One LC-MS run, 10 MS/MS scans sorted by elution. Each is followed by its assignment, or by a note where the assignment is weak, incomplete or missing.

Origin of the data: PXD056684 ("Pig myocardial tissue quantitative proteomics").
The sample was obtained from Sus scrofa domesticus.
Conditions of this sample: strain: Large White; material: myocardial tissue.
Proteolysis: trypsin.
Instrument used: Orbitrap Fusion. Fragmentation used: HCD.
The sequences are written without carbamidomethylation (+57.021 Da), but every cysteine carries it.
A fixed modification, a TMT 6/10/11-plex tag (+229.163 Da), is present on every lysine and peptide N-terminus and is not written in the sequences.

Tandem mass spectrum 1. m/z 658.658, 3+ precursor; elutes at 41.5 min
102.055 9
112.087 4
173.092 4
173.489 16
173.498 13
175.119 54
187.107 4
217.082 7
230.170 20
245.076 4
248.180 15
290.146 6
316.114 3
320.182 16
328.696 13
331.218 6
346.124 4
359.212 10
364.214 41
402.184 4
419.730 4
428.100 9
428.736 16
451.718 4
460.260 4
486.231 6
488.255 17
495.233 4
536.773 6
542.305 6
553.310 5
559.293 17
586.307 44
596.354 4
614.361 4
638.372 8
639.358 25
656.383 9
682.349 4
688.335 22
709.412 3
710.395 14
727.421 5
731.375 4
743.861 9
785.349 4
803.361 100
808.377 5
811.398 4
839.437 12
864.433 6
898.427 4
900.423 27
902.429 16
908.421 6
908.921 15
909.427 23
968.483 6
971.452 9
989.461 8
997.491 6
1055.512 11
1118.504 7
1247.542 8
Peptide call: no reliable match

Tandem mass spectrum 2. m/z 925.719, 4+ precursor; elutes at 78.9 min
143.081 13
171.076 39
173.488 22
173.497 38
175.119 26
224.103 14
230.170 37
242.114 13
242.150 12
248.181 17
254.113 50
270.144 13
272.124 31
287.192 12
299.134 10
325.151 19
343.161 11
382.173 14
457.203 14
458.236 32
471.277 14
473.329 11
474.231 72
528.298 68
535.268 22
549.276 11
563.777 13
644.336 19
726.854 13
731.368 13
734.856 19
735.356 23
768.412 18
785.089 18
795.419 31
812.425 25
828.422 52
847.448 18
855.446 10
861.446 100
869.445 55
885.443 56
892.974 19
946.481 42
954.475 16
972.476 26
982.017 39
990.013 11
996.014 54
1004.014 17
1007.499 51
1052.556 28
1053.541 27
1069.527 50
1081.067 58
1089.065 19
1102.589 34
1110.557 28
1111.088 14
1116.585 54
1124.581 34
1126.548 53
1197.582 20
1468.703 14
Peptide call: GPSGPP[+15.9949]GPDGNKGEP[+15.9949]GVLGAP[+15.9949]GTAGPSGPSGLP[+15.9949]GER
Chance of being right: 70%
Fragment assignments: 143.081 internal P[+15.9949]G-CO, 171.076 internal P[+15.9949]G, 175.119 y1+, 224.103 internal PSG-H2O, 230.170 whole tag, 242.114 internal PSG, 242.150 internal LGA, 254.113 internal P[+15.9949]GT-H2O, 270.144 internal P[+15.9949]GV, 272.124 internal P[+15.9949]GT, 287.192 b1+, 299.134 internal GAP[+15.9949]G, 325.151 internal GPP[+15.9949]G, 343.161 internal AP[+15.9949]GT, 457.203 y4-NH3+, 471.277 b3+, 474.231 y4+, 528.298 b4+, 535.268 y11++, 563.777 y12++, 644.336 y6+, 731.368 y7+, 734.856 y16++, 735.356 y16++ iso1, 768.412 b12++, 795.419 b7+, 828.422 y8+, 861.446 b14++, 885.443 y9+, 946.481 b16++, 972.476 y10+, 996.014 b17++, 1007.499 b9+, 1052.556 b18++, 1069.527 y11+, 1081.067 b19++, 1116.585 b20++, 1126.548 y12+, 1197.582 y13+, 1468.703 y16+

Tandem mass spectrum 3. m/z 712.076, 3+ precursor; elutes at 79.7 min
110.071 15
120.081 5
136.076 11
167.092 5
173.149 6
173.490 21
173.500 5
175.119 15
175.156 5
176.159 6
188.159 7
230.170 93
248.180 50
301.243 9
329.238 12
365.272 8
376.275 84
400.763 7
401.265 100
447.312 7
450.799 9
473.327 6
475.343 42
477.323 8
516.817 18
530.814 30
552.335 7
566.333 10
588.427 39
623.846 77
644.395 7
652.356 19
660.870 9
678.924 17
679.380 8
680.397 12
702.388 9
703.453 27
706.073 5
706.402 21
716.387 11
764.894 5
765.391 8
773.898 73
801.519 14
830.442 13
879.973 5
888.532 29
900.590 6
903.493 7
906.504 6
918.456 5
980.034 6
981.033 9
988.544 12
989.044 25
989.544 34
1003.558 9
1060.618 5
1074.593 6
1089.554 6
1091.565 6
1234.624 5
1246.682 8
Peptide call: VKDVCAN[+0.9840]GQDLVK
Chance of being right: 99%
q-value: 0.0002
From protein: Spectrin alpha chain, non-erythrocytic 1 (SPTAN1, A0A0B8RZ36)
Position in protein: 1906-1918
Residues whose order the peaks leave open: K2-D3
Fragment assignments: 230.170 whole tag, 301.243 a1+, 329.238 b1+, 376.275 y1+, 401.265 b3++, 450.799 b4++, 475.343 y2+, 530.814 b5++, 566.333 b6++, 588.427 y3+, 623.846 b7++, 652.356 b8++, 703.453 y4+, 706.073 precursor-H2O+++, 706.402 precursor-NH3+++, 716.387 b9++, 764.894 b10-H2O++, 765.391 b10-NH3++, 773.898 b10++, 801.519 b3+, 830.442 b11++, 879.973 b12++, 888.532 y6+, 900.590 b4+, 903.493 y12++, 1003.558 y7+, 1060.618 b5+, 1074.593 y8+, 1234.624 y9+, 1246.682 b7+

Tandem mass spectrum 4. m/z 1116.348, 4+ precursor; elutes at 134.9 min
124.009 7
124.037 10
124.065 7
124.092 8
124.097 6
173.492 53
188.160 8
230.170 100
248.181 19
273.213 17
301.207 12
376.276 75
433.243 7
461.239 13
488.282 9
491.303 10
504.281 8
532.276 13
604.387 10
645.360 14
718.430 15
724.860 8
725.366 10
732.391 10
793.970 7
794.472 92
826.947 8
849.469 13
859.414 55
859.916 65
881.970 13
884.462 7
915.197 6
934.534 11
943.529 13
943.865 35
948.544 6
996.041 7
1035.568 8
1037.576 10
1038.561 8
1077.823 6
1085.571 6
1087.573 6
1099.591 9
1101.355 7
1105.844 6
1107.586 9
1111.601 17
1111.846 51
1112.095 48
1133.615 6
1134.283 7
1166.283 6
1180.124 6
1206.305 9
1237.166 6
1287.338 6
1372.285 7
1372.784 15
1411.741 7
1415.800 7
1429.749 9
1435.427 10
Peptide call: ACALSIAESCRPGDKVPSIKPNAGEESVMNLDK selected as M+2
Chance of being right: 95%
Could also be: ACALSIAESCRPGDKVPSIKPN[+0.9840]AGEESVMNLDK selected as M+1, probability 5%
The extra dalton could be deamidation or an isotope peak.
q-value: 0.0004
Residues whose order the peaks leave open: I6-R11, P12-D14, K15-V16, P17-K20, P21-A23, G24-E25
Fragment assignments for the first candidate: 230.170 whole tag, 273.213 a1+, 301.207 b1+, 376.276 y1+, 433.243 a2+, 461.239 b2+, 491.303 y2+, 504.281 a3+, 532.276 b3+, 604.387 y3+, 645.360 b4+, 718.430 y4+, 724.860 b11++, 725.366 b11++ iso1, 732.391 b5+, 849.469 y5+, 859.414 b14++, 859.916 b14++ iso1, 915.197 y19+++, 943.529 b20+++, 943.865 b20+++ iso1, 948.544 y6+, 1035.568 y7+, 1037.576 b23+++, 1087.573 b16++, 1099.591 b25+++, 1111.601 precursor-NH3++++, 1111.846 precursor-NH3++++ iso1, 1112.095 precursor-NH3++++ iso2, 1372.285 y19++, 1372.784 y19++ iso1

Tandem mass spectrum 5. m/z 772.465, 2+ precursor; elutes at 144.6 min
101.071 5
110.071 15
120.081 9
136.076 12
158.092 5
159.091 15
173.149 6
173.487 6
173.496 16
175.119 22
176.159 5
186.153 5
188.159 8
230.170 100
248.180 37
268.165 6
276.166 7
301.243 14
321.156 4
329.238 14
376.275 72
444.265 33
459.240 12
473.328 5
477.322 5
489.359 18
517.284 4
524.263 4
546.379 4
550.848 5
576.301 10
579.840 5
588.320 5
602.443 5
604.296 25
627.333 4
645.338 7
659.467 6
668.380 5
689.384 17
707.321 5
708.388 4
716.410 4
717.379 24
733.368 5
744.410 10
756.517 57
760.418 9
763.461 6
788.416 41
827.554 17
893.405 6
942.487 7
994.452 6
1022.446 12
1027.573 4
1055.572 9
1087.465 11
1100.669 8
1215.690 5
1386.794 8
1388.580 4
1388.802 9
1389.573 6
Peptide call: VN[+0.9840]CLAPGLIK
Chance of being right: 99%
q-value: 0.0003
Residues whose order the peaks leave open: none
Fragment assignments: 230.170 whole tag, 268.165 internal PGL, 301.243 a1+, 329.238 b1+, 376.275 y1+, 444.265 b2+, 489.359 y2+, 576.301 a3+, 602.443 y3+, 604.296 b3+, 659.467 y4+, 689.384 a4+, 717.379 b4+, 756.517 y5+, 760.418 a5+, 763.461 precursor-H2O++, 788.416 b5+, 827.554 y6+, 942.487 b7+, 1027.573 a8+, 1055.572 b8+, 1100.669 y8+, 1215.690 y9+

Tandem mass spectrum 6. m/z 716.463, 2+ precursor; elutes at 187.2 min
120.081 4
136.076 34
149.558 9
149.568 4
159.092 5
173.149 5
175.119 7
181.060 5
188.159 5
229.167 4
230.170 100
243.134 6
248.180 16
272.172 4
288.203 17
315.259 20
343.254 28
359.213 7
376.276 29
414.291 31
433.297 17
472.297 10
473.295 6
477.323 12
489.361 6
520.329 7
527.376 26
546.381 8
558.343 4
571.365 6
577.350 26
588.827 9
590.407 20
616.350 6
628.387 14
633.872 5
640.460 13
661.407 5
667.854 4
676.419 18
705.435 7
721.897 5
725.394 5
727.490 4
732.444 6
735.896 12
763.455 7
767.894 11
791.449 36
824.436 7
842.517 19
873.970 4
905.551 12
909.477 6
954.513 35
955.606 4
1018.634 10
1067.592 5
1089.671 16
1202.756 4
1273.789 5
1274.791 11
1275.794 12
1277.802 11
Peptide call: IALLSDLTK
Chance of being right: 99%
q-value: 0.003
Residues whose order the peaks leave open: none
Fragment assignments: 230.170 whole tag, 315.259 a1+, 343.254 b1+, 376.276 y1+, 414.291 b2+, 477.323 y2+, 527.376 b3+, 590.407 y3+, 640.460 b4+, 705.435 y4+, 727.490 b5+, 842.517 b6+, 905.551 y6+, 955.606 b7+, 1018.634 y7+, 1089.671 y8+

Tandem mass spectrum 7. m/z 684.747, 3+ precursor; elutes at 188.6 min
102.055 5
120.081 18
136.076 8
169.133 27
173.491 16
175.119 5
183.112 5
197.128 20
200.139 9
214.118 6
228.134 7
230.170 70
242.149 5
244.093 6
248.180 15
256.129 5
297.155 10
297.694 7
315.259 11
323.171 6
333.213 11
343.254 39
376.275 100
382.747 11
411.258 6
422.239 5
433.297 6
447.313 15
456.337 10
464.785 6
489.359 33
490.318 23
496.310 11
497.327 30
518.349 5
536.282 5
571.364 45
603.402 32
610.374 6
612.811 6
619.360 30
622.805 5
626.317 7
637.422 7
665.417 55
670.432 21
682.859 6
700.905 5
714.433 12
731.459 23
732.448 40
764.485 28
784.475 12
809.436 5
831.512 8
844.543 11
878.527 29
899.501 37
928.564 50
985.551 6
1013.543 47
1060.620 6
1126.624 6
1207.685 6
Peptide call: LPGPAVNLSEIQNIK selected as M+1
Chance of being right: 99%
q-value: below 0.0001
From protein: Small muscular protein (SMPX, Q0MUU2)
Position in protein: 61-75
Residues whose order the peaks leave open: P2-G3, P4-A5, S9-E10
Fragment assignments: 102.055 imm. E, 230.170 whole tag, 315.259 a1+, 323.171 internal PGPA, 343.254 b1+, 376.275 y1+, 422.239 internal PGPAV, 489.359 y2+, 497.327 b3+, 536.282 internal PGPAVN, 603.402 y3+, 637.422 a5+, 665.417 b5+, 714.433 y4-NH3+, 731.459 y4+, 764.485 b6+, 844.543 y5+, 878.527 b7+, 1060.620 y7+, 1207.685 b10+

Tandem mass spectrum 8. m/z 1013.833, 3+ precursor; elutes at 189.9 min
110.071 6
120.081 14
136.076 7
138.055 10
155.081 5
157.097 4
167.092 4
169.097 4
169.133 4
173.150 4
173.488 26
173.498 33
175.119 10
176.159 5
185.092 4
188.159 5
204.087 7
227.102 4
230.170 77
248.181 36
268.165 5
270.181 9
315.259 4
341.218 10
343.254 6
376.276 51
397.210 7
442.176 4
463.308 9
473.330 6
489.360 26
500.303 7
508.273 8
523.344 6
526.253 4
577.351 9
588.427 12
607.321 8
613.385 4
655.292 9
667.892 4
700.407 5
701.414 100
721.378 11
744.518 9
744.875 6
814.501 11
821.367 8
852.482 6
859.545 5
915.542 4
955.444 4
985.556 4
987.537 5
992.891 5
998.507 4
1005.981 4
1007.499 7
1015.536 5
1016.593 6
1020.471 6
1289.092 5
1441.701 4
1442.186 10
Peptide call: GNSSESIEAIRDYEEEFFQNSK selected as M+2
Chance of being right: 60%
Fragment assignments: 120.081 imm. F, 136.076 imm. Y, 230.170 whole tag, 376.276 y1+, 463.308 y2+, 577.351 y3+, 744.875 b12++, 852.482 y5+, 955.444 b15++, 1007.499 precursor-NH3+++

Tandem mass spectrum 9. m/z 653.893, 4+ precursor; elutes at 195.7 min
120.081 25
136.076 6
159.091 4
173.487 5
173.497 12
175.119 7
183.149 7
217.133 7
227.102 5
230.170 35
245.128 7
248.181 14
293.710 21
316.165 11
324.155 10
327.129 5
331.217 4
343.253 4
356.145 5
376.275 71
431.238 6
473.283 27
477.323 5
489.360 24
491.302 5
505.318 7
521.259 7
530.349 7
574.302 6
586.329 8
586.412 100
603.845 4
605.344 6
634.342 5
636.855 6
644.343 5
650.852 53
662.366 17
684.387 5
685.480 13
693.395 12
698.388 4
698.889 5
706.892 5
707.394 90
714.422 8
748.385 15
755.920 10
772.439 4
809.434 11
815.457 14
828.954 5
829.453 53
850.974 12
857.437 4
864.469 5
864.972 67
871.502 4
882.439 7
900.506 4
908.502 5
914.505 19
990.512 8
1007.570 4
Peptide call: TCPKPEELPFAVVVPLK selected as M+1
Chance of being right: 99%
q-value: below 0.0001
Residues whose order the peaks leave open: C2-K4, P5-E6
Fragment assignments: 120.081 imm. F, 217.133 internal PF-CO, 227.102 internal PE, 230.170 whole tag, 245.128 internal PF, 293.710 y3++, 316.165 internal PFA, 331.217 b1+, 356.145 internal PEE, 376.275 y1+, 473.283 b4++, 489.360 y2+, 586.329 b6++, 586.412 y3+, 650.852 b7++, 685.480 y4+, 698.388 b8-H2O++, 698.889 b8-H2O++ iso1, 707.394 b8++, 755.920 b9++, 829.453 b10++, 864.972 b11++, 914.505 b12++

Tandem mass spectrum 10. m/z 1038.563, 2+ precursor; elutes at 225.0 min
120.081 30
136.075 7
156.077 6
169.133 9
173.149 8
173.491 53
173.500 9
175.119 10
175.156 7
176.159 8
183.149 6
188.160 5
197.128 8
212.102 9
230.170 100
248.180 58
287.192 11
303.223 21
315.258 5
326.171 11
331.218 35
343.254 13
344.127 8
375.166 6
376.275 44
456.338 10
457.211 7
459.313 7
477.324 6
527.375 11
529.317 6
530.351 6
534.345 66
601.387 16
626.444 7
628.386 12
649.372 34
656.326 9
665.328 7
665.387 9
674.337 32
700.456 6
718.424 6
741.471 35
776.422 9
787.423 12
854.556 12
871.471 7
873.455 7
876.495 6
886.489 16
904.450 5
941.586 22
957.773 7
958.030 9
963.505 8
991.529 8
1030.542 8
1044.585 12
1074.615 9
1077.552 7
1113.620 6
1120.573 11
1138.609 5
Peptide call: TPMDLVLNWQN[+0.9840]GTK
Chance of being right: 99%
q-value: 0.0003
From protein: Ankyrin repeat domain-containing protein 1 (ANKRD1, Q865U8)
Position in protein: 287-300
Residues whose order the peaks leave open: P2-D4, W9-Q10
Fragment assignments: 230.170 whole tag, 303.223 a1+, 331.218 b1+, 344.127 internal PMD, 376.275 y1+, 457.211 internal PMDL, 459.313 y2-H2O+, 477.324 y2+, 534.345 y3+, 649.372 y4+, 656.326 b4-H2O+, 674.337 b4+, 787.423 b5+, 873.455 y13++, 886.489 b6+, 963.505 y6+, 1077.552 y7+, 1113.620 b8+